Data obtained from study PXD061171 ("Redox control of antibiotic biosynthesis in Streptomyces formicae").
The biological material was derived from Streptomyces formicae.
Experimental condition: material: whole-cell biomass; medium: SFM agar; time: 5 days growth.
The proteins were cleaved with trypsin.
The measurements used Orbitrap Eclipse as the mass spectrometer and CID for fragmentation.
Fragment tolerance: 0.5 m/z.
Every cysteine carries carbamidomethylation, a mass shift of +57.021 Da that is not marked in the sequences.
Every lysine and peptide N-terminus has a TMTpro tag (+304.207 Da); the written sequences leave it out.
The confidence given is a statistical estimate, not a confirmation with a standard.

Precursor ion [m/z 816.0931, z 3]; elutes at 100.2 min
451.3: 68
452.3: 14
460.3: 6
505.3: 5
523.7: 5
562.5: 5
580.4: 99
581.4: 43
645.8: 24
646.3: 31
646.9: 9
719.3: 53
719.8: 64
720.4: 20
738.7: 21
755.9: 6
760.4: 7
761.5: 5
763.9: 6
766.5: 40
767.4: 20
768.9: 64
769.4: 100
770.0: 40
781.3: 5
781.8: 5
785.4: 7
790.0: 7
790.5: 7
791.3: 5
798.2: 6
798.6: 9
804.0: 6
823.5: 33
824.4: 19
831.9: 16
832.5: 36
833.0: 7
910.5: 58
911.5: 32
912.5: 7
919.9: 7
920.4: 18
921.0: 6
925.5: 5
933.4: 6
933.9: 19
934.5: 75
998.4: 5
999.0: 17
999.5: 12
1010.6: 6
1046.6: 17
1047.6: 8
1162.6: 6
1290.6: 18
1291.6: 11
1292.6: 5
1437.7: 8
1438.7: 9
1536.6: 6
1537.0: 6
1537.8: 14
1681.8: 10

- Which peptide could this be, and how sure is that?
  1. EIDGVDLDEFVSGWEK [99%]

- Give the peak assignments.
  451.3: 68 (y1)
452.3: 14 (y1 M+1)
460.3: 6 (?)
505.3: 5 (y6^2+)
523.7: 5 (?)
562.5: 5 (?)
580.4: 99 (y2)
581.4: 43 (?)
645.8: 24 (?)
646.3: 31 (b9^2+)
646.9: 9 (?)
719.3: 53 (?)
719.8: 64 (b10^2+)
720.4: 20 (?)
738.7: 21 (?)
755.9: 6 (?)
760.4: 7 (?)
761.5: 5 (?)
763.9: 6 (?)
766.5: 40 (y3)
767.4: 20 (y3 M+1)
768.9: 64 (?)
769.4: 100 (b11^2+)
770.0: 40 (?)
781.3: 5 (?)
781.8: 5 (?)
785.4: 7 (?)
790.0: 7 (?)
790.5: 7 (a5)
791.3: 5 (?)
798.2: 6 (?)
798.6: 9 (?)
804.0: 6 (?)
823.5: 33 (y4)
824.4: 19 (y4 M+1)
831.9: 16 (b13-H2O^2+)
832.5: 36 (?)
833.0: 7 (?)
910.5: 58 (y5)
911.5: 32 (y5 M+1)
912.5: 7 (?)
919.9: 7 (?)
920.4: 18 (?)
921.0: 6 (?)
925.5: 5 (?)
933.4: 6 (b6)
933.9: 19 (b14^2+)
934.5: 75 (?)
998.4: 5 (?)
999.0: 17 (b15^2+)
999.5: 12 (?)
1010.6: 6 (?)
1046.6: 17 (b7)
1047.6: 8 (b7 M+1)
1162.6: 6 (?)
1290.6: 18 (b9)
1291.6: 11 (b9 M+1)
1292.6: 5 (?)
1437.7: 8 (b10)
1438.7: 9 (?)
1536.6: 6 (?)
1537.0: 6 (?)
1537.8: 14 (?)
1681.8: 10 (?)

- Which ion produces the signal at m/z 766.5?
  Identity of m/z 766.5: y3 - the last 3 residues (WEK), charge 1+.

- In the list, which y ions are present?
  y1, y2, y3, y4, y5 and y6.

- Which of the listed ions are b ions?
  b6, b7, b9, b10, b11, b14 and b15.